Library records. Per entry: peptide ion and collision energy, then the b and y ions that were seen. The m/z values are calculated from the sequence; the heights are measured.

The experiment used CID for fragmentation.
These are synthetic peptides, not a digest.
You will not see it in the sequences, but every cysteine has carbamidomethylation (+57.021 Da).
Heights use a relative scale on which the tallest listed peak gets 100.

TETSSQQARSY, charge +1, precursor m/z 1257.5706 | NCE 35
496.251, 4 y4
624.310, 4 y5
634.268, 2 b6
752.369, 6 y6
762.326, 3 b7
833.364, 3 b8
839.401, 7 y7
926.433, 6 y8
989.465, 26 b9
1027.480, 100 y9
1076.497, 13 b10
1156.523, 4 y10

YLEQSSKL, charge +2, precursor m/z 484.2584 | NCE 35
260.197, 7 y2
277.155, 35 b2
346.185, 1 y6^2
347.229, 6 y3
402.727, 2 y7^2
406.197, 10 b3
418.711, 18 b7^2
434.261, 12 y4
534.256, 8 b4
562.320, 16 y5
621.288, 4 b5
691.362, 100 y6
708.320, 10 b6
804.446, 7 y7
836.415, 27 b7

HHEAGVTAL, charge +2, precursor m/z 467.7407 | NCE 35
203.139, 15 y2
275.125, 4 b2
304.187, 20 y3
316.151, 4 b6^2
366.675, 39 b7^2
402.193, 100 b8^2
403.255, 28 y4
404.168, 2 b3
475.205, 2 b4
532.226, 2 b5
631.295, 50 b6
732.342, 28 b7
803.379, 17 b8

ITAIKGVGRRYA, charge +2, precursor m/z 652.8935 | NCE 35
215.139, 4 b2
286.176, 10 b3
342.226, 2 b7^2
389.720, 6 y7^2
399.260, 8 b4
409.219, 12 y3
448.787, 8 b9^2
453.767, 8 y8^2
510.309, 8 y9^2
527.355, 50 b5
545.828, 78 y10^2
565.320, 14 y4
584.377, 10 b6
596.352, 26 y11^2
608.370, 100 b11^2
622.342, 32 y5
683.445, 4 b7
721.410, 2 y6
778.432, 12 y7
896.568, 6 b9
906.527, 6 y8

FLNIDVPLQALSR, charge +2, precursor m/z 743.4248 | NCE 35
261.160, 3 b2
262.151, 3 y2
375.203, 17 b3
442.272, 3 y8^2
446.272, 5 y4
488.287, 9 b4
574.331, 3 y5
603.314, 12 b5
687.415, 2 y6
702.382, 30 b6
784.468, 100 y7
883.536, 23 y8
912.519, 2 b8
998.563, 59 y9
1040.578, 3 b9
1111.615, 11 b10
1224.699, 3 b11
1225.690, 10 y11

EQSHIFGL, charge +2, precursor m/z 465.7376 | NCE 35
132.102, 4 y1
189.123, 100 y2
258.108, 4 b2
336.192, 46 y3
337.187, 7 y6^2
371.680, 4 b6^2
400.190, 43 b7^2
401.216, 13 y7^2
449.276, 9 y4
482.199, 2 b4
586.335, 4 y5
595.283, 11 b5
673.367, 17 y6
742.352, 20 b6
799.373, 15 b7

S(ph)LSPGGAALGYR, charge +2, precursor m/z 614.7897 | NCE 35
281.090, 26 b2
338.182, 2 y2
368.122, 31 b3
395.204, 11 y3
431.233, 19 y9^2
474.749, 21 y10^2
508.288, 4 y4
522.196, 1 b5
579.217, 8 b6
650.255, 4 b7
707.383, 2 y7
834.376, 3 b9
861.458, 100 y9
948.490, 6 y10
1054.460, 1 b11

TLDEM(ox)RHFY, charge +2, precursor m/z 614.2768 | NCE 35
182.081, 2 y1
215.139, 6 b2
311.658, 2 y4^2
329.150, 27 y2
330.166, 12 b3
385.176, 3 y5^2
449.697, 14 y6^2
450.206, 50 b7^2
459.209, 7 b4
466.208, 7 y3
507.211, 46 y7^2
523.740, 100 b8^2
563.753, 11 y8^2
606.244, 10 b5
622.310, 6 y4
762.345, 6 b6
769.345, 12 y5
898.388, 9 y6
899.404, 49 b7
1013.415, 23 y7

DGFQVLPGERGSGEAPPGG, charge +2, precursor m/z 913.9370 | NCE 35
320.124, 1 b3
327.166, 25 y4
398.203, 5 y5
448.183, 3 b4
547.251, 12 b5
550.280, 1 b10^2
584.267, 2 y7
640.815, 1 y14^2
660.335, 25 b6
671.299, 3 y8
690.349, 1 y15^2
728.321, 3 y9
750.857, 3 b15^2
754.379, 3 y16^2
757.388, 3 b7
799.384, 13 b16^2
814.409, 2 b8
827.913, 9 y17^2
847.910, 4 b17^2
856.424, 10 y18^2
876.421, 18 b18^2
884.422, 4 y10
943.452, 2 b9
1013.465, 1 y11
1070.486, 4 y12
1099.553, 3 b10
1156.575, 1 b11
1167.539, 100 y13
1243.607, 4 b12
1280.623, 24 y14
1379.691, 3 y15
1429.671, 9 b14
1500.708, 52 b15